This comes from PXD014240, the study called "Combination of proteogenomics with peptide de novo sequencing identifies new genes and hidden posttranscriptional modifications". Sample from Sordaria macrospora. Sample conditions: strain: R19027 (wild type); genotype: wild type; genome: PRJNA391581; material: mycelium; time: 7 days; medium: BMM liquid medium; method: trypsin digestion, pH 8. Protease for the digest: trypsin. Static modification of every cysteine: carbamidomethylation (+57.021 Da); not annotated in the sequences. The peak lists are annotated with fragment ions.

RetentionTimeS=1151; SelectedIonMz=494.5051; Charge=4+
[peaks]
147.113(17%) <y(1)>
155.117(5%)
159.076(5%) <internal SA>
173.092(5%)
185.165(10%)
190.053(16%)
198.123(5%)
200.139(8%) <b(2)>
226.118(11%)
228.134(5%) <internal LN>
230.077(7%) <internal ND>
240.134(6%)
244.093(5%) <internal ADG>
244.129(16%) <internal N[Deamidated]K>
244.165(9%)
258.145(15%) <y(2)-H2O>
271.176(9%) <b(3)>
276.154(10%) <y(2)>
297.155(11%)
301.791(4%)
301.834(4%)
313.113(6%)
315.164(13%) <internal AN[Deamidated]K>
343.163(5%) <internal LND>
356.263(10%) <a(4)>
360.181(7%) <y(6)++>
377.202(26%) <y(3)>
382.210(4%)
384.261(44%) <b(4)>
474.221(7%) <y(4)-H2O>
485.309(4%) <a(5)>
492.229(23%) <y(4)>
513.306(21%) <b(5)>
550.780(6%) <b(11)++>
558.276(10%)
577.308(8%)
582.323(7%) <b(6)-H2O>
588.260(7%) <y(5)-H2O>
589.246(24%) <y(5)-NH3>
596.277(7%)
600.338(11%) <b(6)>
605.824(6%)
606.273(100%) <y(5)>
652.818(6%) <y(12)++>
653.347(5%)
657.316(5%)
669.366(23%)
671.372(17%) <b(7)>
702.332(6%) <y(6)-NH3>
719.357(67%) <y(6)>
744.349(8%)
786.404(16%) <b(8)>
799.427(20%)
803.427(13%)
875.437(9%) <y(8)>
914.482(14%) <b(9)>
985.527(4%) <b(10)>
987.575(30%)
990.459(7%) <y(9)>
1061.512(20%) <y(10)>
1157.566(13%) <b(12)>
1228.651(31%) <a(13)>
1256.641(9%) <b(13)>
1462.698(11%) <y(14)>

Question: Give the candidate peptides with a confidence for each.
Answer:
* KAAIESAN[Deamidated]KADGVLNDTEK [99%]

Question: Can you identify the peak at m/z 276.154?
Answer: The peak at m/z 276.154 comes from y(2), that is, the last 2 residues (EK), charge 1+.

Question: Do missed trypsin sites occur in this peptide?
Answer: 2 left uncut: after K1 and K9.

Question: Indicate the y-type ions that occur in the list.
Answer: y1, y2, y3, y4, y5, y6, y8, y9, y10, y12 and y14.